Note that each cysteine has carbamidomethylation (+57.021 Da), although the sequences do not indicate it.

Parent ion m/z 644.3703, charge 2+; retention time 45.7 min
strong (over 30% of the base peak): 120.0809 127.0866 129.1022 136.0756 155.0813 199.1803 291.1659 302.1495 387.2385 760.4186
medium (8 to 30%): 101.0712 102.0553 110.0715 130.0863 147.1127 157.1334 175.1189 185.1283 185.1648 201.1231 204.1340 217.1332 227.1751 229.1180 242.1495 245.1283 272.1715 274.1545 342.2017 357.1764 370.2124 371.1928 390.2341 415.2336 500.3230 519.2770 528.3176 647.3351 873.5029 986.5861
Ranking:
1) GPFLLIQEVSGK [99%]
Modified residues: none | Molecular formula: C60H98N14O17 | Explained intensity: 84% | Bond coverage: 10 of 11 | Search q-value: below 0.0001 | Organism: Aliivibrio salmonicida
Ion assignments:
  147.1127 y1
  204.1340 y2
  291.1659 y3
  390.2341 y4
  519.2770 y5
  647.3351 y6
  760.4186 y7
  873.5029 y8
  986.5861 y9
  155.0813 b2
  302.1495 b3
  415.2336 b4
  528.3176 b5
  129.1022 y1-H2O
  130.0863 y1-NH3
  127.0866 a2
  274.1545 a3
  387.2385 a4
  500.3230 a5
  199.1803 int(LL-CO)
  201.1231 int(EV-CO)
  217.1332 int(PF-CO)
  227.1751 int(LL)
  229.1180 int(EV)
  242.1495 int(IQ)
  245.1283 int(PF)
  357.1764 int(QEV)
  371.1928 int(IQE)
  101.0712 imm Q
  102.0553 imm E
  120.0809 imm F

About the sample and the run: The sample comes from Aliivibrio salmonicida LFI1238. Sample details: strain: LFI1238; medium: minimal medium with 1% beta-chitin as sole carbon source; time: mid-exponential phase. Peptides were produced with trypsin as the protease. Fragment spectra were generated by HCD and measured on Q Exactive.